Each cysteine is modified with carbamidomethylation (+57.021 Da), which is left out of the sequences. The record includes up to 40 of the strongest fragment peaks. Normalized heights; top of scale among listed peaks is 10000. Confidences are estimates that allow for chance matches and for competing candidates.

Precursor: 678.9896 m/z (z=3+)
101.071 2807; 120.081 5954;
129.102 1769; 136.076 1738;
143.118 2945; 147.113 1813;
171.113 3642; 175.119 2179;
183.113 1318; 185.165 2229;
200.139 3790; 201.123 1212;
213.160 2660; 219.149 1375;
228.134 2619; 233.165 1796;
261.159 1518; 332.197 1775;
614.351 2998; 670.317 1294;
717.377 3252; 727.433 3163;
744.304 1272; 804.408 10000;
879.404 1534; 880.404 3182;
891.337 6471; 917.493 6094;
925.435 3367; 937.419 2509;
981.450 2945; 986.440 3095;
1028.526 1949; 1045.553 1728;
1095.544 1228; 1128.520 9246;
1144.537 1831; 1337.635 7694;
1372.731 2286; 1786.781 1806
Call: VAAEDEEM[Oxidation]VQISGDLDVAK (prob. 90%)
Bond coverage: 8 of 18 | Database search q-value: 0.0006 | Precursor neutral mass: 2033.947 Da
Annotated peaks:
101.071 2807 "Imm-Q"; 120.081 5954 "n/a";
129.102 1769 "y1-H2O"; 136.076 1738 "n/a";
143.118 2945 "a2"; 147.113 1813 "y1";
171.113 3642 "b2"; 175.119 2179 "n/a";
183.113 1318 "n/a"; 185.165 2229 "n/a";
200.139 3790 "y2-H2O"; 201.123 1212 "y2-NH3";
213.160 2660 "n/a"; 219.149 1375 "n/a";
228.134 2619 "n/a"; 233.165 1796 "n/a";
261.159 1518 "n/a"; 332.197 1775 "n/a";
614.351 2998 "n/a"; 670.317 1294 "n/a";
717.377 3252 "y7"; 727.433 3163 "n/a";
744.304 1272 "b7"; 804.408 10000 "y8";
879.404 1534 "n/a"; 880.404 3182 "n/a";
891.337 6471 "b8"; 917.493 6094 "y9";
925.435 3367 "n/a"; 937.419 2509 "n/a";
981.450 2945 "n/a"; 986.440 3095 "n/a";
1028.526 1949 "y10-NH3"; 1045.553 1728 "y10";
1095.544 1228 "n/a"; 1128.520 9246 "n/a";
1144.537 1831 "n/a"; 1337.635 7694 "n/a";
1372.731 2286 "n/a"; 1786.781 1806 "n/a"

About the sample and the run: Species: Nicotiana benthamiana. Conditions of this sample: material: leaf nuclear fractions and isolated Cajal bodies; extract: fluorescence-activated sorted nuclei and particles, crosslink reversed; method: label-free, Orbitrap Exploris 480, top20 HCD; pooled peak list. Proteolysis was carried out with trypsin. Fragment m/z values are singly charged equivalents where a charge could be assigned, and as recorded otherwise.